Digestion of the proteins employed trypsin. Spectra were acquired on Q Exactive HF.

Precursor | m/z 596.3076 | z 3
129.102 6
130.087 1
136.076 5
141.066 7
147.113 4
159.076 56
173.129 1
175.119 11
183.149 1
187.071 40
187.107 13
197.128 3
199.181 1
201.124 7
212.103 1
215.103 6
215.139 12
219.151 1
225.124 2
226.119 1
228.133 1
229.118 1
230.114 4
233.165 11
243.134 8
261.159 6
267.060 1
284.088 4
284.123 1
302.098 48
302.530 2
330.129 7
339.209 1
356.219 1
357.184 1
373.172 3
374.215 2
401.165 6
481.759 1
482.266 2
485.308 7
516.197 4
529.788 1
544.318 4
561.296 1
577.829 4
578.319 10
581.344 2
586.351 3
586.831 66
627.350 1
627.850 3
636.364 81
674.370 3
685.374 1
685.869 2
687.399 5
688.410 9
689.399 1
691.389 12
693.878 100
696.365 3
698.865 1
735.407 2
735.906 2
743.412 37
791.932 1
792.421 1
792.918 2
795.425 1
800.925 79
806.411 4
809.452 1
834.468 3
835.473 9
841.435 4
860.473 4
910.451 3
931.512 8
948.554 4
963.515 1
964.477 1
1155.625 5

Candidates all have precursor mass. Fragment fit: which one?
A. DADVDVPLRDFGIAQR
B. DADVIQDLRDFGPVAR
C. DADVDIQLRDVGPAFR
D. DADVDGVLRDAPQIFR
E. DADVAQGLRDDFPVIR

The answer is A.

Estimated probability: 99%
Explained peaks: 175.12 [y1 +R] | 374.22 [y3 +AQ] | 544.32 [y5 +GI] | 691.39 [y6 +F] | 806.41 [y7 +D] | 481.76 [y8++ +R] | 586.83 [y10++ +PL] | 636.36 [y11++ +V] | 693.88 [y12++ +D] | 743.41 [y13++ +V] | 800.93 [y14++ +D] | 187.07 [b2 +DA] | 302.10 [b3 +D] | 401.17 [b4 +V] | 516.20 [b5 +D] | 357.18 [y3-NH3] | 529.79 [y9-NH3++] | 1155.63 [y10-NH3] | 577.83 [y10-H2O++] | 578.32 [y10-NH3++] | 627.85 [y11-NH3++] | 284.09 [b3-H2O] | 964.48 [b9-NH3] | 159.08 [a2] | 373.17 [a4] | 187.11 [int(DV-CO)] | 197.13 [int(VP)] | 215.10 [int(DV)] | 330.13 [int(DVD)]